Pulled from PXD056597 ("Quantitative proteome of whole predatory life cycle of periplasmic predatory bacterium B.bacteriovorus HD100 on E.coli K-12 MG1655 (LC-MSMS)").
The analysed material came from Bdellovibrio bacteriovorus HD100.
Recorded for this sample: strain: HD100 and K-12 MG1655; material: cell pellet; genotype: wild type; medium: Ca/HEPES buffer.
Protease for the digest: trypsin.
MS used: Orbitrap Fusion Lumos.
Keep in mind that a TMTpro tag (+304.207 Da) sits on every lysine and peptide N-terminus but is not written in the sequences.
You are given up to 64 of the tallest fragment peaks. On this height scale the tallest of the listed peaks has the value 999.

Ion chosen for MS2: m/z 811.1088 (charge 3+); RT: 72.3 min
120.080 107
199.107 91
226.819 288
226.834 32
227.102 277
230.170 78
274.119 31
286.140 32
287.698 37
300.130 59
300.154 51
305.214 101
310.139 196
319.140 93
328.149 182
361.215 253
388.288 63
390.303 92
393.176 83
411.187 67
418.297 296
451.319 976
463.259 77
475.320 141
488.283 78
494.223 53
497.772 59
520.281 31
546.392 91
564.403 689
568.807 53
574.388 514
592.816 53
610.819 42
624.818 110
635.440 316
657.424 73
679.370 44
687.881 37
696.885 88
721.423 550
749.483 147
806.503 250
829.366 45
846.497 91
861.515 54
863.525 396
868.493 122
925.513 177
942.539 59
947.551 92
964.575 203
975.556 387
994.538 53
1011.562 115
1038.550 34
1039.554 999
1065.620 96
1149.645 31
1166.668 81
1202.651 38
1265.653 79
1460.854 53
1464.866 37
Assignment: IGVM[Oxidation]FGNPETTTGGNALK
Certainty: 99%
Mods: oxidation on M4; Formula: C94[13C]14H177N23[15N]4O33S; Calculated mass: 2430.3074 Da; Precursor error: -1.2 ppm; Intensity explained: 81%; Residues whose order the peaks leave open: P8-E9
Fragment ions: 1039.554 b7, 451.319 y1, 564.403 y2, 721.423 b4, 574.388 b3, 863.525 y6, 975.556 b7-CH4SO, 635.440 y3, 418.297 b1, 227.102 internal PE, 806.503 y5, 964.575 y7, 310.139 internal PET-H2O, 328.149 internal PET, 925.513 b6, 749.483 y4, 475.320 b2, 868.493 b5, 1011.562 a7, 120.080 immonium F, 305.214 intact tag, 1065.620 y8, 319.140 internal FGN, 947.551 y7-NH3, 390.303 a1, 846.497 y6-NH3, 199.107 internal PE-CO, 546.392 a3, 696.885 y11++, 1166.668 y9, 1265.653 b9, 657.424 b4-CH4SO, 300.130 internal GGNA, 861.515 b6-CH4SO, 687.881 y11-H2O++, 1149.645 y9-NH3